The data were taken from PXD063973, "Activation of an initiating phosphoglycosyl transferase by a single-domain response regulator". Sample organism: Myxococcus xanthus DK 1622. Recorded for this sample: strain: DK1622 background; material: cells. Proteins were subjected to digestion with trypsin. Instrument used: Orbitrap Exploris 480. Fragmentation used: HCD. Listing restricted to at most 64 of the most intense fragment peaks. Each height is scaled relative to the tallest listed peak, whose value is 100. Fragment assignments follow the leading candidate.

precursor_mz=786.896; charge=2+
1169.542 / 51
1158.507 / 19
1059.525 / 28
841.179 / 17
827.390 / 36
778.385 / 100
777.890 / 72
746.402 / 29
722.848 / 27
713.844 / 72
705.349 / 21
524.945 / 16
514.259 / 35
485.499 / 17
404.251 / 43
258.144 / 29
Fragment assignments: 404.251 y3+ +KEK; 746.402 y6+ +NLD; 1059.525 y9+ +PTD; 514.259 b4+; 827.390 b7+ +PTD; 1169.542 b10+ +NLD; 713.844 b12++ +KE; 258.144 y2-H2O+; 777.890 prec-H2O++; 778.385 prec-NH3++
Match: REEVPTDNLDKEK, 90%
Chemical formula: C65H109N19O26
Theoretical neutral mass: 1571.7791 Da
Bonds covered: 4 of 12
Protein match: Elongation factor Ts (tsf, Q1D1I0)
Position in protein: 111-123
Order taken from the database: R1-V4, P5-D7, N8-D10, K11-E12